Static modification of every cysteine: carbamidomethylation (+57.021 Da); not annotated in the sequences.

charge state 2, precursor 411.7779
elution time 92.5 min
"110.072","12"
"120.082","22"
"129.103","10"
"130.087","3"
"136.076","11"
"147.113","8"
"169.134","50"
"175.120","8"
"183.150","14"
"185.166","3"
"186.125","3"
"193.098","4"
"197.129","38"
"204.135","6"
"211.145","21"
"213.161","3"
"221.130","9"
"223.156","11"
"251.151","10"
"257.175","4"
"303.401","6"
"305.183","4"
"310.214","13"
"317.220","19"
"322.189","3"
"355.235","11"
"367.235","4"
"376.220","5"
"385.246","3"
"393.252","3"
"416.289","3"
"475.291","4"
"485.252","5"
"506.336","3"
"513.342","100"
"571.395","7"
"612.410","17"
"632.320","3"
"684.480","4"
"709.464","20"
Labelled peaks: y1 +K at 147.113, y2 +G at 204.135, y3 +L at 317.220, y4 +V at 416.289, y5 +P at 513.342, y5(2+) at 257.175, y6 +V at 612.410, y7 +P at 709.464, y7(2+) at 355.235, b2 +LP at 211.145, b3 +V at 310.214, b5 +PV at 506.336, y1-18 at 129.103, y1-17 at 130.087, y2-18 at 186.125, a2 at 183.150, internal PV-28 at 169.134, internal VL-28 at 185.166, internal PV at 197.129, internal VL at 213.161, internal PVLG at 367.235, internal PVPV at 393.252
Proposed peptide: LPVPVLGK
Confidence: 99%
Formula: C40H71N9O9
Precursor error: +4.6 ppm
Matched intensity: 73%
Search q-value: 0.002
Protein match: Enoyl-CoA hydratase domain-containing protein 3, mitochondrial (Dmel\CG6984, Q7K1C3)
Location: 122-129
Taxon: Drosophila melanogaster
Precursor neutral mass: 821.541 Da

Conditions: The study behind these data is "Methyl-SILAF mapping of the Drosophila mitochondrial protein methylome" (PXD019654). Organism: Drosophila melanogaster. Enzyme used for proteolysis: trypsin. Fragmentation technique: HCD.